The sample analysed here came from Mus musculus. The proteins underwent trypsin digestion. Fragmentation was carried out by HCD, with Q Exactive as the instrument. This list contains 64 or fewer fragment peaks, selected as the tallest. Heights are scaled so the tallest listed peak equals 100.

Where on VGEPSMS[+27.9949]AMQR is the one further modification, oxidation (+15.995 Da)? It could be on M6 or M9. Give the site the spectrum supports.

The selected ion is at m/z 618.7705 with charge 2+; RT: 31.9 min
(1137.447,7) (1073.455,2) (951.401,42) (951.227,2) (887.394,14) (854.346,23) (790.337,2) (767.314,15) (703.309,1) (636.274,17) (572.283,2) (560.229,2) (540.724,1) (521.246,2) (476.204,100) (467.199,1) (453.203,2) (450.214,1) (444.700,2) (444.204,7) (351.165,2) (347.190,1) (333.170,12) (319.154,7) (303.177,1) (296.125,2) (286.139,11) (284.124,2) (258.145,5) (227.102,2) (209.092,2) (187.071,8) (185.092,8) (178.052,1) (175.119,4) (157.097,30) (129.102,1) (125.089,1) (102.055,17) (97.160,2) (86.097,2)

y3 at 450.214, y4 at 521.246 and y5 at 636.274 will fit M9 but will not fit M6. Localized to M9: VGEPSMS[+27.9949]AM[+15.9949]QR.

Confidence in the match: very likely, 90%
Peak annotations: 476.204 -> y8++; 951.401 -> y8; 157.097 -> b2; 854.346 -> y7; 636.274 -> y5; 102.055 -> immonium E; 767.314 -> y6; 286.139 -> b3; 187.071 -> int(GE); 185.092 -> int(PS); 444.204 -> y8-CH4SO++; 258.145 -> a3; 175.119 -> y1; 560.229 -> y10-H2O++; 209.092 -> int(EP-H2O); 521.246 -> y4; 227.102 -> int(EP); 284.124 -> int(GEP); 129.102 -> a2; 467.199 -> y8-H2O++; 450.214 -> y3; 303.177 -> y2; 540.724 -> y9++